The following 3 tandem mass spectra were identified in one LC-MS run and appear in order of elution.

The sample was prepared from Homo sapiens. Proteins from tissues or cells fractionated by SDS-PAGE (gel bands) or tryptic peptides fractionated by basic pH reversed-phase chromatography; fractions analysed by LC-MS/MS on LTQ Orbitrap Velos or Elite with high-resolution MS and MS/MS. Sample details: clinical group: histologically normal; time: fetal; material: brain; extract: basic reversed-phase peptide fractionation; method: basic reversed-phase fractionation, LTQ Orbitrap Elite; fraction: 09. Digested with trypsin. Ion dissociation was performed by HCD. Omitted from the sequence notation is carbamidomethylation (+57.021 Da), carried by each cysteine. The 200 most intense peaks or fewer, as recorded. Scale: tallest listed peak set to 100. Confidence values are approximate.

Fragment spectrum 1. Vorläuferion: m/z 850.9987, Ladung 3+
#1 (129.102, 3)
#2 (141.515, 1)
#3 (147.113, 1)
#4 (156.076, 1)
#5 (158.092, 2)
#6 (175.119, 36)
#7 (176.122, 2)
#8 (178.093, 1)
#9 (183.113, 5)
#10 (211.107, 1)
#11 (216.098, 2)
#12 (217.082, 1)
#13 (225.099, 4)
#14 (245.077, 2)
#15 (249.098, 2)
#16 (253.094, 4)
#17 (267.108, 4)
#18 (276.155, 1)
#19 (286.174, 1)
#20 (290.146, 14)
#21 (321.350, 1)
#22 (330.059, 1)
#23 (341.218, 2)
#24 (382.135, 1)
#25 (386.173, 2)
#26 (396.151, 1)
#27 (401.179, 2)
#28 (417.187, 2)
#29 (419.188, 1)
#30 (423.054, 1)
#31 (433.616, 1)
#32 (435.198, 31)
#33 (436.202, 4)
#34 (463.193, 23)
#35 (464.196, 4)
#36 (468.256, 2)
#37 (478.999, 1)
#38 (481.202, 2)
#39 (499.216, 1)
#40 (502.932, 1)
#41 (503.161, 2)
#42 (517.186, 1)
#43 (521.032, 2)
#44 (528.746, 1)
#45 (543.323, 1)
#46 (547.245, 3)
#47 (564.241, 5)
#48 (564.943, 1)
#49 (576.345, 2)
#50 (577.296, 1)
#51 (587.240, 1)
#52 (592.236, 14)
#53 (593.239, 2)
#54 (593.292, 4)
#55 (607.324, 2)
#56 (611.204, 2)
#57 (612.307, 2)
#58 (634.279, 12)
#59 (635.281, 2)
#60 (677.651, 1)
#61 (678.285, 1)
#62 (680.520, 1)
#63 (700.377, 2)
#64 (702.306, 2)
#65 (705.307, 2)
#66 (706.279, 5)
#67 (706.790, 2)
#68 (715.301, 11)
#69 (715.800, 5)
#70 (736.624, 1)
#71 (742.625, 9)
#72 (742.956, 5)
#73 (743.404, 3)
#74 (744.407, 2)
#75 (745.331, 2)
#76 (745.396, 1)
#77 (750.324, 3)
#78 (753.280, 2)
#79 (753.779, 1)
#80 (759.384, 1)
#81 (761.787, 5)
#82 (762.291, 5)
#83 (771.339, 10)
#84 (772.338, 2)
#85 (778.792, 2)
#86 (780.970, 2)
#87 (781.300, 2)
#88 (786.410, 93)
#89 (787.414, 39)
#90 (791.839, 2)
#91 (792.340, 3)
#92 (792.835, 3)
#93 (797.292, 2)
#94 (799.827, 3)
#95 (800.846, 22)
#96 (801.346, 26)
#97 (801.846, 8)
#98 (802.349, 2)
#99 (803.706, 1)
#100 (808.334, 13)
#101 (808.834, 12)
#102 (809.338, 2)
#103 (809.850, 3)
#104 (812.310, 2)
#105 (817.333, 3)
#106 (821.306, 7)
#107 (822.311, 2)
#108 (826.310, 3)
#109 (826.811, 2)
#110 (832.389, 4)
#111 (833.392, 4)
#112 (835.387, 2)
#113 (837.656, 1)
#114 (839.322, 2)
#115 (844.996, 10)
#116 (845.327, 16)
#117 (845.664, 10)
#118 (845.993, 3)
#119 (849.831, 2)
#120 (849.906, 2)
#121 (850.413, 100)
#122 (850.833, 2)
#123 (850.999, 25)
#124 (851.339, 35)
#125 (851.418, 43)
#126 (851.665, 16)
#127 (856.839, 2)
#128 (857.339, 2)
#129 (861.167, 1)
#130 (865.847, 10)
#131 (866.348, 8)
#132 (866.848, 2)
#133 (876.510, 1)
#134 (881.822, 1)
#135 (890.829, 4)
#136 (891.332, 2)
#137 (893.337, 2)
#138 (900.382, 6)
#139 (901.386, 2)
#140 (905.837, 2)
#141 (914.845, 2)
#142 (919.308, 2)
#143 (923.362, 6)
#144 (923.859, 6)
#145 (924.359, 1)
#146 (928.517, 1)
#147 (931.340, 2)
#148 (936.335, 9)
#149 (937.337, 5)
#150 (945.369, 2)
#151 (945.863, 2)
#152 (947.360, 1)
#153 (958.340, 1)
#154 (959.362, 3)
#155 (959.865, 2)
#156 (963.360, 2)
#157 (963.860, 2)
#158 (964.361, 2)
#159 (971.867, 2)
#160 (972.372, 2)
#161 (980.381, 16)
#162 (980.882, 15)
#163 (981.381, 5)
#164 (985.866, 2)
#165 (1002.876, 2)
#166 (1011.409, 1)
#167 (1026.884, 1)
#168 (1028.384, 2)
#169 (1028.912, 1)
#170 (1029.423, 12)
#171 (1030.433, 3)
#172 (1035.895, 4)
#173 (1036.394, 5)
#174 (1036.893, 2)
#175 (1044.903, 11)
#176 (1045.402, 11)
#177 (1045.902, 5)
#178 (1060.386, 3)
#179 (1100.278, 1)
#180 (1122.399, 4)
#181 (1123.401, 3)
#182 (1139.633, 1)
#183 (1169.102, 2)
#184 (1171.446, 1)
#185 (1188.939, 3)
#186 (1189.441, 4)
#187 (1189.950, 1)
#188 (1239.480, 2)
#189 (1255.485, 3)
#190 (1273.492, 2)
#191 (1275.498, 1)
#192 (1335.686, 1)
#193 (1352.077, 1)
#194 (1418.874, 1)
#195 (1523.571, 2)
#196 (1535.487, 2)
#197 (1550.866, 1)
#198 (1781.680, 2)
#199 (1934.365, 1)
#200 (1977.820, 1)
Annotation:
y1 +R: 175.12
y2 +D: 290.15
y3 +E: 419.19
y4 +Q: 547.25
y5 +S: 634.28
y6 +H: 771.34
y6++: 386.17
y7 +E: 900.38
y8 +E: 1029.42
y10 +ED: 1273.49
y11++ +R: 715.30
y13++ +AD: 808.33
y14++ +D: 865.85
y15++ +D: 923.36
y16++ +N: 980.38
y17++ +E: 1044.90
y18+++ +H: 742.63
y19+++ +D: 780.97
b2 +[-17.0265]-QV: 211.11
b4 +DH: 463.19
b5 +E: 592.24
b6 +N: 706.28
b7 +D: 821.31
b8 +D: 936.34
b10 +AD: 1122.40
b13++ +RED: 761.79
b14++ +E: 826.31
b15++ +E: 890.83
b16++ +H: 959.36
b17++ +S: 1002.88
b20++ +QED: 1188.94
y1-NH3: 158.09
y3-H2O: 401.18
y8-H2O: 1011.41
y10-H2O: 1255.49
y11-NH3++: 706.79
y13-NH3++: 799.83
y14-H2O++: 856.84
y15-NH3++: 914.85
y16-NH3++: 971.87
y17-H2O++: 1035.90
y17-NH3++: 1036.39
b8-NH3: 919.31
b13-NH3++: 753.28
b15-H2O++: 881.82
a2: 183.11
a4: 435.20
a5: 564.24
a6: 678.29
precursor-H2O+++: 845.00
precursor+++: 851.00
int. SQ: 216.10
int. ED-CO: 217.08
int. HS: 225.10
int. ED: 245.08
int. HE-H2O: 249.10
int. DH: 253.09
int. HE: 267.11
int. DHE: 382.14
int. EEH: 396.15
int. VDHE: 481.20
int. EDEE: 503.16
y1 M+1: 176.12
a4 M+1: 436.20
b4 M+1: 464.20
b5 M+1: 593.24
y5 M+1: 635.28
y11++ M+1: 715.80
y18+++ M+1: 742.96
b13-NH3++ M+1: 753.78
b13++ M+1: 762.29
y6 M+1: 772.34
y19+++ M+1: 781.30
y13++ M+1: 808.83
y13++ M+2: 809.34
b7 M+1: 822.31
b14++ M+1: 826.81
precursor-H2O+++ M+1: 845.33
precursor-H2O+++ M+2: 845.66
precursor-H2O+++ M+3: 845.99
precursor+++ M+1: 851.34
y14-H2O++ M+1: 857.34
y14++ M+1: 866.35
y14++ M+2: 866.85
b15++ M+1: 891.33
y7 M+1: 901.39
y15++ M+1: 923.86
y15++ M+2: 924.36
b8 M+1: 937.34
b16++ M+1: 959.87
y16-NH3++ M+1: 972.37
y16++ M+1: 980.88
y16++ M+2: 981.38
y8 M+1: 1030.43
y17-NH3++ M+1: 1036.89
y17++ M+1: 1045.40
y17++ M+2: 1045.90
b10 M+1: 1123.40
b20++ M+1: 1189.44
b20++ M+2: 1189.95
Proposed peptides:
1. [-17.0265]-QVDHENDDADREDEEHSQEDR, probability 99%
Error: -0.8 ppm
Residues the ladder does not order: Q1-V2, A9-D10, E12-D13

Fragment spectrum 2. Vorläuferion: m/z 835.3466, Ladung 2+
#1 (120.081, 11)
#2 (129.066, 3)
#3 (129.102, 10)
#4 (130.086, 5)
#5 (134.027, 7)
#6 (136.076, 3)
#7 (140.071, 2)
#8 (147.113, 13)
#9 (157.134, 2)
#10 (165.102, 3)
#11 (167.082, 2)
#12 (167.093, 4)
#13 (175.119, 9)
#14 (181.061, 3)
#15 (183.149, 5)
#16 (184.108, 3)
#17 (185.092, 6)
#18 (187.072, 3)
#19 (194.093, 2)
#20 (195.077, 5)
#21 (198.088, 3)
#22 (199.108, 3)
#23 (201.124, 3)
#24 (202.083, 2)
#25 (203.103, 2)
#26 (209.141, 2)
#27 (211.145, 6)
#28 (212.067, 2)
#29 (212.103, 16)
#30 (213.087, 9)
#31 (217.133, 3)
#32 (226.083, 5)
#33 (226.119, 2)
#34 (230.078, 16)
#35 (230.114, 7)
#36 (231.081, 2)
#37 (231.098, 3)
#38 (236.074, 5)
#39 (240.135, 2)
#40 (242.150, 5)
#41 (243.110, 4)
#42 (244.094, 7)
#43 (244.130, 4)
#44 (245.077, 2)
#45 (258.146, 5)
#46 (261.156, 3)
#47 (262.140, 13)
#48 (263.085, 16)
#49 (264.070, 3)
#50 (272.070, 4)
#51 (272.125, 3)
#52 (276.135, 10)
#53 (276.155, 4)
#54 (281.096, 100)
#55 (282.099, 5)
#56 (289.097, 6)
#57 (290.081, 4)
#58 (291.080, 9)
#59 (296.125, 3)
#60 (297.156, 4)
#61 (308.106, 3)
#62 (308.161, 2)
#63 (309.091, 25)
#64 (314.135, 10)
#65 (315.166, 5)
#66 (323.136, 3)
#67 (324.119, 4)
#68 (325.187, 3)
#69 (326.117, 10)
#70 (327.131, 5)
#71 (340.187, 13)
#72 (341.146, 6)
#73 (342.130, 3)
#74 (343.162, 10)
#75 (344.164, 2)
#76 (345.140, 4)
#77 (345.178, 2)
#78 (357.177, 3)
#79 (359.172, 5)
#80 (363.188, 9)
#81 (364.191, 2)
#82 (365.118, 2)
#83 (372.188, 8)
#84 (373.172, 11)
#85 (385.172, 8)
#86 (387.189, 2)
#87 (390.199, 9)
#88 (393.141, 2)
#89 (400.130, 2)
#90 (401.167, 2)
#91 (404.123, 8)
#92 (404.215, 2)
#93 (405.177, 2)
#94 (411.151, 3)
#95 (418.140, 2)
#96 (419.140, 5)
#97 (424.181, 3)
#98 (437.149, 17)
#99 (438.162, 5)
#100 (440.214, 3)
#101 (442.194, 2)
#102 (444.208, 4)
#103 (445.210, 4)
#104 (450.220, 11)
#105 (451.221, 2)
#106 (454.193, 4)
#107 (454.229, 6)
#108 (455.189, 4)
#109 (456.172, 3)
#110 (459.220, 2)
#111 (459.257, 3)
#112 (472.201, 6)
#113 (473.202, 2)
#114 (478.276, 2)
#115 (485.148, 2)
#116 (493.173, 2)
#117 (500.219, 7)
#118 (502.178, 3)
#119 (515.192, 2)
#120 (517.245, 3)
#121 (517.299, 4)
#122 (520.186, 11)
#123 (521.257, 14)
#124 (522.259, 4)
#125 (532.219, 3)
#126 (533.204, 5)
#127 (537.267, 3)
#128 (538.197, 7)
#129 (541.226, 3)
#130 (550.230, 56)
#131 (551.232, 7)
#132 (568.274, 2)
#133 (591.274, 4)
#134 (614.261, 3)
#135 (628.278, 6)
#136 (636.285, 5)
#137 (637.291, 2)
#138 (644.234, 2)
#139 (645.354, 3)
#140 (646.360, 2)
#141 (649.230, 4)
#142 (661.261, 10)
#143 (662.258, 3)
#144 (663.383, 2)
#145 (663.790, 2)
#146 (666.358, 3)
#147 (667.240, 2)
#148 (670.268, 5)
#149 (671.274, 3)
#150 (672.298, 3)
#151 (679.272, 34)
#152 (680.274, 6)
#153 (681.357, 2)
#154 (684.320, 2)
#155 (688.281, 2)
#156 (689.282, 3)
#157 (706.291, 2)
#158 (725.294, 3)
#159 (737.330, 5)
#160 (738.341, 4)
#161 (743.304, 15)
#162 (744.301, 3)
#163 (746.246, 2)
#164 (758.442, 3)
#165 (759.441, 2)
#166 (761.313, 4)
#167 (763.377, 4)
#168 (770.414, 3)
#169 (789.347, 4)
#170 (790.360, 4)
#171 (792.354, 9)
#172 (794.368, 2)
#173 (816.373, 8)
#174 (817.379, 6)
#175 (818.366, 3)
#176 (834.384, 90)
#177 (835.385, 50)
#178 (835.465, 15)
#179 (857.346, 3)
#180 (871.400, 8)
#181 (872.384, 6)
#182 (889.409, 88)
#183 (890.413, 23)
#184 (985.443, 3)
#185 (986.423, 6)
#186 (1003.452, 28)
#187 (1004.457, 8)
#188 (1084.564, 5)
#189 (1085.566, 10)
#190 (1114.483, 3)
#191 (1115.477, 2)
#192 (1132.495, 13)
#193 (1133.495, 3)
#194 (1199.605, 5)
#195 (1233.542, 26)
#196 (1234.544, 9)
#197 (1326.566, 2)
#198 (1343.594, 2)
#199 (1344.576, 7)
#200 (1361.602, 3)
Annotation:
y1 +K: 147.11
y2 +D: 262.14
y3 +Q: 390.20
y4 +C: 550.23
y5 +E: 679.27
y6 +L: 792.35
y7 +P: 889.41
y7++: 445.21
y8 +N: 1003.45
y9 +E: 1132.50
y10 +T: 1233.54
b2 +CF: 308.11
b3 +Q[+0.9840]: 437.15
b4 +T: 538.20
b5 +E: 667.24
y1-H2O: 129.10
y1-NH3: 130.09
y2-H2O: 244.13
y3-H2O: 372.19
y3-NH3: 373.17
y4-H2O: 532.22
y4-NH3: 533.20
y5-H2O: 661.26
y7-H2O: 871.40
y7-NH3: 872.38
y8-H2O: 985.44
y8-NH3: 986.42
y9-H2O: 1114.48
y11-H2O: 1344.58
b3-H2O: 419.14
b4-H2O: 520.19
b5-H2O: 649.23
int. PL-CO: 183.15
int. NP-CO: 184.11
int. Q[+0.9840]T-CO: 203.10
int. PL: 211.15
int. NP: 212.10
int. Q[+0.9840]T-H2O: 213.09
int. EN-H2O: 226.08
int. Q[+0.9840]T: 231.10
int. EN: 244.09
int. EC-H2O: 272.07
int. CQ: 289.10
int. EC: 290.08
int. ENP-H2O: 323.14
int. NPL: 325.19
int. TEN-H2O: 327.13
int. PLE: 340.19
int. ENP: 341.15
int. TEN: 345.14
int. ECQ-H2O: 400.13
int. CQD: 404.12
int. ECQ: 418.14
int. TENP: 442.19
int. ENPL: 454.23
int. PLEC: 500.22
int. PLECQ: 628.28
int. PLECQD: 743.30
immonium F: 120.08
y4 M+1: 551.23
y5-H2O M+1: 662.26
y5 M+1: 680.27
int. PLECQD M+1: 744.30
y7 M+1: 890.41
y8 M+1: 1004.46
y9-H2O M+1: 1115.48
y9 M+1: 1133.50
y10 M+1: 1234.54
Proposed peptides:
1. CFQ[+0.9840]TENPLECQDK, probability 99%
Error: +1.6 ppm
Residues the ladder does not order: C1-F2

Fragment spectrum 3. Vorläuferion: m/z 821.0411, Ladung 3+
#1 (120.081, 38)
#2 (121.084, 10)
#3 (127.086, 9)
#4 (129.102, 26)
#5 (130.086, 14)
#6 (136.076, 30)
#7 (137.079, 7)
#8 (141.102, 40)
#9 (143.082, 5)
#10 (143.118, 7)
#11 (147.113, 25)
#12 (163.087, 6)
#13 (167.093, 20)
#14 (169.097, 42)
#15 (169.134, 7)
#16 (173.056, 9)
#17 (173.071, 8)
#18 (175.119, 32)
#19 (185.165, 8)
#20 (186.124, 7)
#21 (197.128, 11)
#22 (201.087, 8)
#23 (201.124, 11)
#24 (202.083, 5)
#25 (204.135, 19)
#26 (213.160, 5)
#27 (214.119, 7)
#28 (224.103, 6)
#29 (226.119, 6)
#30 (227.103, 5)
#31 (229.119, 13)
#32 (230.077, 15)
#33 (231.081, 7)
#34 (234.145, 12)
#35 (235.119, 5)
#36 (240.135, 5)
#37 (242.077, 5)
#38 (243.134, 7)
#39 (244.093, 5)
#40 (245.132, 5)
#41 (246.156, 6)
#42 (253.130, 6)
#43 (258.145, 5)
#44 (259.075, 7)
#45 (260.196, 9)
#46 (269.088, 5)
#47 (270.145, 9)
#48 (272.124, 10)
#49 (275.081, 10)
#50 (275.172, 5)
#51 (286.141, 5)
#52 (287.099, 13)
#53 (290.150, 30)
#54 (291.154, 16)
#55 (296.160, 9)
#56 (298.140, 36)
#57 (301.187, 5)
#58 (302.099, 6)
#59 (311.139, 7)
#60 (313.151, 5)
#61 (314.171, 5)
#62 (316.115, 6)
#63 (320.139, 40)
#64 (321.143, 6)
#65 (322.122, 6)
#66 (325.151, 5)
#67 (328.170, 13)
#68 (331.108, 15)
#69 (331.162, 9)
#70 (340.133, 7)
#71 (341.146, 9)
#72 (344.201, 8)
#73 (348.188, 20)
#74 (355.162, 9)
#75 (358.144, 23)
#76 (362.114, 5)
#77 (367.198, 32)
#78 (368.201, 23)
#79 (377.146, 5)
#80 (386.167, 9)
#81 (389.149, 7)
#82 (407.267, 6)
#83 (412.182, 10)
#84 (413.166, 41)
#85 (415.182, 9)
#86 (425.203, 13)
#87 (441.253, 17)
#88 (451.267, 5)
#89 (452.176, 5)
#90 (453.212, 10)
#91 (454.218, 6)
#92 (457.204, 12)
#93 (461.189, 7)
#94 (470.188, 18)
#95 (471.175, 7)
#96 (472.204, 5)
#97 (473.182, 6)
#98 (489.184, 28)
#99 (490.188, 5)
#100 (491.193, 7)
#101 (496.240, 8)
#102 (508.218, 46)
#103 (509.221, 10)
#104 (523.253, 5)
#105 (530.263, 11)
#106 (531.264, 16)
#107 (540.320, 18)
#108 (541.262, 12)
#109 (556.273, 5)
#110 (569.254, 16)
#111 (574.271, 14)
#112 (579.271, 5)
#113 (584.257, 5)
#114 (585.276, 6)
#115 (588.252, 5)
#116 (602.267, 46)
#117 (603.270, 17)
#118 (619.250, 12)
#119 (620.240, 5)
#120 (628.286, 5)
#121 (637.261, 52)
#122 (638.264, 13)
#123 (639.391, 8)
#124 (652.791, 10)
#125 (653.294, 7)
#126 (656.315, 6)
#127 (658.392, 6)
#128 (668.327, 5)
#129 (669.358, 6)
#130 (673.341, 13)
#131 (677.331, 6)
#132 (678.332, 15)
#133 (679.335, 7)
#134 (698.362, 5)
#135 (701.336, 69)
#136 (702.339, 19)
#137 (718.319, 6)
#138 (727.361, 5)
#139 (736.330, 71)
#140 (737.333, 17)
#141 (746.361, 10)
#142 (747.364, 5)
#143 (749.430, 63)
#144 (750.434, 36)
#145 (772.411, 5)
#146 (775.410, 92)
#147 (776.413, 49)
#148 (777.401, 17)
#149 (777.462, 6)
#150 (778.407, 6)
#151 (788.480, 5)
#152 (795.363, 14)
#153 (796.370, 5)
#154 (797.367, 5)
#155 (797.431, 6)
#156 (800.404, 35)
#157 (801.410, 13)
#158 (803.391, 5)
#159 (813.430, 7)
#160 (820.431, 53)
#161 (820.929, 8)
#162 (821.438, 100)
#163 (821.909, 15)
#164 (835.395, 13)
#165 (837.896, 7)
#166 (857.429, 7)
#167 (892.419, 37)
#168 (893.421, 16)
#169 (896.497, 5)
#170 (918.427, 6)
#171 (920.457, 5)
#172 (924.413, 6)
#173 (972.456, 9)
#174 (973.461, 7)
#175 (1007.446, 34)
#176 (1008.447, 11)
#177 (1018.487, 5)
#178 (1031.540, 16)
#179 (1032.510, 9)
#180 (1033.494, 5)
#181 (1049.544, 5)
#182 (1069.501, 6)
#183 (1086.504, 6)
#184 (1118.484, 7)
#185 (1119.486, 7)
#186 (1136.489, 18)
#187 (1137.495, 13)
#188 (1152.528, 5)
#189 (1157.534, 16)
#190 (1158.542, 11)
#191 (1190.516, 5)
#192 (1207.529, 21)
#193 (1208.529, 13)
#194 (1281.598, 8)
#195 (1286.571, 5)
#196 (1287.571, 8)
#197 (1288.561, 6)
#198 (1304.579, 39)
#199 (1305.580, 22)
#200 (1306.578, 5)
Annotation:
y1 +K: 147.11
y2 +S: 234.15
y3 +N: 348.19
y4 +C: 508.22
y5 +E: 637.26
y6 +V: 736.33
y7 +V: 835.40
y8 +G: 892.42
y9 +D: 1007.45
y10 +E: 1136.49
y11 +A: 1207.53
y12 +P: 1304.58
y12++: 652.79
b10: 1086.50
b11 +A: 1157.53
y1-H2O: 129.10
y1-NH3: 130.09
y3-NH3: 331.16
y4-NH3: 491.19
y5-H2O: 619.25
y5-NH3: 620.24
y6-H2O: 718.32
y10-H2O: 1118.48
y12-H2O: 1286.57
b4-H2O: 470.19
int. APA: 240.14
int. VGD: 272.12
int. PAE: 298.14
int. DN[+0.9840]A: 302.10
int. AED: 316.12
int. PVM: 328.17
int. VML: 344.20
int. N[+0.9840]APA: 355.16
int. CNS: 362.11
int. VEC: 389.15
int. PAED: 413.17
int. PVML: 441.25
int. PVMLV: 540.32
int. PAEDGV: 569.25
int. PVMLVV: 639.39
y4 M+1: 509.22
y5 M+1: 638.26
y12++ M+1: 653.29
y6 M+1: 737.33
y8 M+1: 893.42
y9 M+1: 1008.45
y10-H2O M+1: 1119.49
y10 M+1: 1137.50
b11 M+1: 1158.54
y11 M+1: 1208.53
y12-H2O M+1: 1287.57
y12 M+1: 1305.58
y12 M+2: 1306.58
Proposed peptides:
1. CPVMLVVGDN[+0.9840]APAEDGVVECNSK, probability 98%
Error: +1.8 ppm
Residues the ladder does not order: C1-N10